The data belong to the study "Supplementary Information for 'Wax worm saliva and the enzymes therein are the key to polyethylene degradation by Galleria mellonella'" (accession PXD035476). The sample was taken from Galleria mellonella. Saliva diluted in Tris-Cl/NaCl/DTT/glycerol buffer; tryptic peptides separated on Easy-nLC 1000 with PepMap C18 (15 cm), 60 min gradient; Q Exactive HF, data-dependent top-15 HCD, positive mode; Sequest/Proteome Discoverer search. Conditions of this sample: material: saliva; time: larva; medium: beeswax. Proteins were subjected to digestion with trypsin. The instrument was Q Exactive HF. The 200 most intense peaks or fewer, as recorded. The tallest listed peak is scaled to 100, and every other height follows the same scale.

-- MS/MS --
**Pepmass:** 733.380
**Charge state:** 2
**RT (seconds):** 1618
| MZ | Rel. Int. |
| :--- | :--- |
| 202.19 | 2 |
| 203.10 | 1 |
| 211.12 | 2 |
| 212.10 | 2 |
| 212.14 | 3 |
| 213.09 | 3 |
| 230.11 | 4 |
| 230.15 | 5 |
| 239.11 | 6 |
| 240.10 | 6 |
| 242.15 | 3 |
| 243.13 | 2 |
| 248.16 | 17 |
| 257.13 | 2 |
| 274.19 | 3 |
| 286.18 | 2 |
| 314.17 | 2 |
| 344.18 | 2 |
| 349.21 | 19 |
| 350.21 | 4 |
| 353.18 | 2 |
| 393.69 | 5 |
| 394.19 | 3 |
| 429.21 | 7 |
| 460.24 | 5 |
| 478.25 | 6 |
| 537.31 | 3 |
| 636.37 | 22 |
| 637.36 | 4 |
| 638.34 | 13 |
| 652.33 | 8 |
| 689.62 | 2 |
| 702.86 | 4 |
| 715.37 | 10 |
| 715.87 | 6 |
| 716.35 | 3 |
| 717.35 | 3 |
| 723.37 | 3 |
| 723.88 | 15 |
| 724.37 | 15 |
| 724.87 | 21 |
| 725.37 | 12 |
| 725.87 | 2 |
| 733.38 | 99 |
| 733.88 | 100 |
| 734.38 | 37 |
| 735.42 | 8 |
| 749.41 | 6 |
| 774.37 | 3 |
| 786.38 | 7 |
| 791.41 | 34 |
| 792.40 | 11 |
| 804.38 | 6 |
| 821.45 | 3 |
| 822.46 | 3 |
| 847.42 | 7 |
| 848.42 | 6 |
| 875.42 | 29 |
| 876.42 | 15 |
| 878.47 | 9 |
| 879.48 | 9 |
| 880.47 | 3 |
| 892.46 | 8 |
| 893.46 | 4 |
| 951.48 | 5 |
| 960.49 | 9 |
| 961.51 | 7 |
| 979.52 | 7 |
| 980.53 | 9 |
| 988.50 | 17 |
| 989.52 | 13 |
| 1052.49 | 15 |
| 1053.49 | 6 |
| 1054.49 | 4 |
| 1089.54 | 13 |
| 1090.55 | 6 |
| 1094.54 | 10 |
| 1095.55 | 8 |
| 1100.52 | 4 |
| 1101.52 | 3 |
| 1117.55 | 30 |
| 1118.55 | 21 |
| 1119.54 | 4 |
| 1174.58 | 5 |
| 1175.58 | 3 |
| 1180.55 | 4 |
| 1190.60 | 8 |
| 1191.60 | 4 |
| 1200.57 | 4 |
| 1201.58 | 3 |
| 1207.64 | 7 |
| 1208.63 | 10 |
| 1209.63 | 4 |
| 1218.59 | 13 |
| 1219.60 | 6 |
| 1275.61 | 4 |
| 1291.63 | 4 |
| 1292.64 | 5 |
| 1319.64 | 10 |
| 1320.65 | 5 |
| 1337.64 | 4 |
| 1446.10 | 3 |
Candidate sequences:
  RWC(cam)TISALETTK | 0.99
Modified residues: carbamidomethylation on C3
Share of listed intensity explained: 57%
Backbone bonds with an ion: 7 of 11
Residues whose order the peaks leave open: R1-I5
What each peak is:
- y2-H2O+, 230.15
- y2+, 248.16
- internal ALE, 314.17
- internal LET, 344.18
- y3+, 349.21
- y3+ isotope, 350.21
- b6-H2O++, 393.69
- b6-H2O++ isotope, 394.19
- b7-H2O++, 429.21
- y4-H2O+, 460.24
- y4+, 478.25
- b5+, 717.35
- parent-NH3++, 724.87
- parent-NH3++ isotope, 725.37
- parent-NH3++ 2nd isotope, 725.87
- parent++, 733.38
- parent++ isotope, 733.88
- parent++ 2nd isotope, 734.38
- y7+, 749.41
- b6-H2O+, 786.38
- b6+, 804.38
- a7+, 847.42
- a7+ isotope, 848.42
- b7+, 875.42
- b7+ isotope, 876.42
- b8+, 988.50
- b9-NH3+, 1100.52
- b9-NH3+ isotope, 1101.52
- b9+, 1117.55
- b9+ isotope, 1118.55
- a10+, 1190.60
- a10+ isotope, 1191.60
- b10+, 1218.59
- b10+ isotope, 1219.60
- y11-H2O+, 1291.63
- y11-H2O+ isotope, 1292.64
- b11+, 1319.64
- b11+ isotope, 1320.65
Likely co-fragmented peptide: IATQC(cam)TPGSVFER (2+, m/z 733.36): b3+ 286.18, y7+ 791.41, y8+ 892.46, y9+ 1052.49, y10+ 1180.55